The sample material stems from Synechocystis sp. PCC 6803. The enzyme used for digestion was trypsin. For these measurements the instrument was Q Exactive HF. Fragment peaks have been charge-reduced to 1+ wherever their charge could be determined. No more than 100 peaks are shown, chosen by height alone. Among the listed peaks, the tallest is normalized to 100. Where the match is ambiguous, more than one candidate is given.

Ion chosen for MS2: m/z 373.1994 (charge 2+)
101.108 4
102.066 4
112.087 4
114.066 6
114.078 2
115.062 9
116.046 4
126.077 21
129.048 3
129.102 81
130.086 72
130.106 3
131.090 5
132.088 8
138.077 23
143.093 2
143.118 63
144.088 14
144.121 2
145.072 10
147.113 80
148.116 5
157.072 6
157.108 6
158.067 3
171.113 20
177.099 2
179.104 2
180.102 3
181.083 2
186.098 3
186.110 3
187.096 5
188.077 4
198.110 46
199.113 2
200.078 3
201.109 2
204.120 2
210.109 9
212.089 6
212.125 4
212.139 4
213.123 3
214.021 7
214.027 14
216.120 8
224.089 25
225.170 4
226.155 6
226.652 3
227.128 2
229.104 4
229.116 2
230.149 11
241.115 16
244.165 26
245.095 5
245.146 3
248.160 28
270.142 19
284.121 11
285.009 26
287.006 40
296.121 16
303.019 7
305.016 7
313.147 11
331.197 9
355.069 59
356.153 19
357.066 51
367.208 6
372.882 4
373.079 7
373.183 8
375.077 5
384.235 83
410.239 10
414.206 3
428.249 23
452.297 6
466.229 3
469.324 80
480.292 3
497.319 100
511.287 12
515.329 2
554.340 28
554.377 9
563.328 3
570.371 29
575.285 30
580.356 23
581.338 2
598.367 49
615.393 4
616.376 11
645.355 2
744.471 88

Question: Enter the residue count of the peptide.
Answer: The peptide has 7 residues.

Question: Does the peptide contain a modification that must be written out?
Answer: Yes. Modification list: oxidation on M3.

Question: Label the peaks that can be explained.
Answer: 147.113 -> y1 | 244.165 -> y2 | 331.197 -> y3 | 428.249 -> y4 | 575.285 -> y5 | 171.113 -> b2 | 129.102 -> y1-H2O | 130.086 -> y1-NH3 | 226.155 -> y2-H2O | 410.239 -> y4-H2O | 511.287 -> y5-CH4SO | 143.118 -> a2 | 101.108 -> imm(K) | 130.106 -> y1-H2O isotope | 131.090 -> y1-NH3 isotope | 144.121 -> a2 isotope | 148.116 -> y1 isotope

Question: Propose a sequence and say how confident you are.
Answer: GLM(+15.99)PSPK (confidence 0.99)

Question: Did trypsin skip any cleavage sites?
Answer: The peptide contains none.

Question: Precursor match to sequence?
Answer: A theoretical m/z of 373.1993 puts the error at +0.3 ppm.

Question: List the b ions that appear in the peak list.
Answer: b2.